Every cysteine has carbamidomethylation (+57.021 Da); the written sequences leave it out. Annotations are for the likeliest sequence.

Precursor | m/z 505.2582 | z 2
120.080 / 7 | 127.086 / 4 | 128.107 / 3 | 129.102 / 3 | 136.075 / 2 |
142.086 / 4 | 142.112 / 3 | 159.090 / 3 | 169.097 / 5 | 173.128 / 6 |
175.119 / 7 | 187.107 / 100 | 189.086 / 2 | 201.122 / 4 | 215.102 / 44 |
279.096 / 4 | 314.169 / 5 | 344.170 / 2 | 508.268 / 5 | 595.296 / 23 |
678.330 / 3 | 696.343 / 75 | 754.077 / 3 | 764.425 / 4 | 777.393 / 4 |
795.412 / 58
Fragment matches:
- y1, 175.119
- y3, 508.268
- y4, 595.296
- y5, 696.343
- y6, 795.412
- b2, 215.102
- b3, 314.169
- y2-NH3, 344.170
- y5-H2O, 678.330
- y6-H2O, 777.393
- a2, 187.107
- int(VT-CO), 173.128
- int(TS), 189.086
- int(VT), 201.122
- imm F, 120.080
- imm W, 159.090
Leading candidate: DVVTSFWR - confident, 99%
Calculated mass: 1008.5029 Da
Error: -1.0 ppm
Protein's organism: Caenorhabditis elegans
Observed mass: 1008.502 Da

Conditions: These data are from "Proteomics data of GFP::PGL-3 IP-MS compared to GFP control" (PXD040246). Organism(s): Caenorhabditis elegans. The proteins were cleaved with trypsin. Measured on Orbitrap Exploris 480 (HCD).